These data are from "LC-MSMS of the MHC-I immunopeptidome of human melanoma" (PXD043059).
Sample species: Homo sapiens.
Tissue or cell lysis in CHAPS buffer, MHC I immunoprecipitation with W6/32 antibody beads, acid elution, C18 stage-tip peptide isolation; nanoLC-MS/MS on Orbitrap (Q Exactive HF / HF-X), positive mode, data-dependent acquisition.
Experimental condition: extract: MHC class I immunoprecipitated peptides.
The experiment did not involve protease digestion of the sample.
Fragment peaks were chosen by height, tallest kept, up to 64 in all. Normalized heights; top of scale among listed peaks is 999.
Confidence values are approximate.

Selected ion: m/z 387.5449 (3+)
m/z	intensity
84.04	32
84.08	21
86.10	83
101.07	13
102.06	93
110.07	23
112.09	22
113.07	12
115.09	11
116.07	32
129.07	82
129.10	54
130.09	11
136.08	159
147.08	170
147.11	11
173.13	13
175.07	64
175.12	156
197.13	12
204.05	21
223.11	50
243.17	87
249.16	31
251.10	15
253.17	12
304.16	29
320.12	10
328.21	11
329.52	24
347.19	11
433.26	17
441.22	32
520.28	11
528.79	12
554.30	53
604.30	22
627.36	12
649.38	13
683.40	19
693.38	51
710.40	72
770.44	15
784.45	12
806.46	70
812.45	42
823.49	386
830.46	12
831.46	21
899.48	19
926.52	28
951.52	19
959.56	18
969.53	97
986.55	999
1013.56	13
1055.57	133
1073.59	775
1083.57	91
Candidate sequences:
* SSYIRIHER: likely
* SSYLRIHER: long shot
The sequence fits with Ile and with Leu.
Peaks accounted for (first sequence): 86.10 imm L/I, 102.06 imm E, 110.07 imm H, 112.09 imm R-NH3, 136.08 imm Y, 147.08 a2, 175.07 b2, 175.12 y1, 223.11 int SY-CO, 251.10 int SY, 304.16 y2, 320.12 b3-H2O, 329.52 y7+++, 347.19 y5-NH3++, 433.26 int YIR, 441.22 y3, 528.79 y8-NH3++, 554.30 y4, 693.38 y5-NH3, 710.40 y5, 806.46 y6-NH3, 823.49 y6, 969.53 y7-NH3, 986.55 y7, 1055.57 y8-H2O, 1073.59 y8